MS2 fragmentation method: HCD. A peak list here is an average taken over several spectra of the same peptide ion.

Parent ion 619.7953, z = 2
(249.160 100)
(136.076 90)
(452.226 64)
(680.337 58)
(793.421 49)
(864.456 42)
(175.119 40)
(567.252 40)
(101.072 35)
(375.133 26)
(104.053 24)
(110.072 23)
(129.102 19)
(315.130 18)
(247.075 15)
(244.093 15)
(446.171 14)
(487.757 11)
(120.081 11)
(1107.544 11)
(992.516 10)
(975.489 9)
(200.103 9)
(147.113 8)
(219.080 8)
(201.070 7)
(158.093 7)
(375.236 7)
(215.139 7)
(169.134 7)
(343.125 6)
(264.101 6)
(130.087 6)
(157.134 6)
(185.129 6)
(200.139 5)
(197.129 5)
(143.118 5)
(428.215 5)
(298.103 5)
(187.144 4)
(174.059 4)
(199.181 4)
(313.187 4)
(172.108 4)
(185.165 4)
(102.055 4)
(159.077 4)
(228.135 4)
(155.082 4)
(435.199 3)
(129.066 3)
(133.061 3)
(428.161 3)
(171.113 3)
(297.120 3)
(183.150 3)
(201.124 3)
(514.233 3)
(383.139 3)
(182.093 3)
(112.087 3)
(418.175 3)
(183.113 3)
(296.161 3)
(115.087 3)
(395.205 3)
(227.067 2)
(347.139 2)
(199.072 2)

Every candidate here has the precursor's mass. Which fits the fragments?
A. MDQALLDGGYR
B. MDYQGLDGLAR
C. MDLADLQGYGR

The peptide is MDQALLDGGYR (A).

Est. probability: 99%
Assigned peaks:
* 175.119 = y_1
* 395.205 = y_3
* 452.226 = y_4
* 567.252 = y_5
* 680.337 = y_6
* 793.421 = y_7
* 864.456 = y_8
* 992.516 = y_9
* 1107.544 = y_10
* 247.075 = b_2
* 375.133 = b_3
* 446.171 = b_4
* 158.093 = y_1-NH3
* 435.199 = y_4-NH3
* 975.489 = y_9-NH3
* 487.757 = y_9-H2O^2
* 428.161 = b_4-H2O
* 219.080 = a_2
* 347.139 = a_3
* 418.175 = a_4
* 157.134 = internal AL-CO
* 172.108 = internal QA-CO
* 185.129 = internal AL
* 200.103 = internal QA
* 244.093 = internal DQ
* 313.187 = internal QAL
* 315.130 = internal DQA
* 428.215 = internal DQAL
* 101.072 = imm. Q
* 104.053 = imm. M
* 112.087 = imm. R-NH3
* 136.076 = imm. Y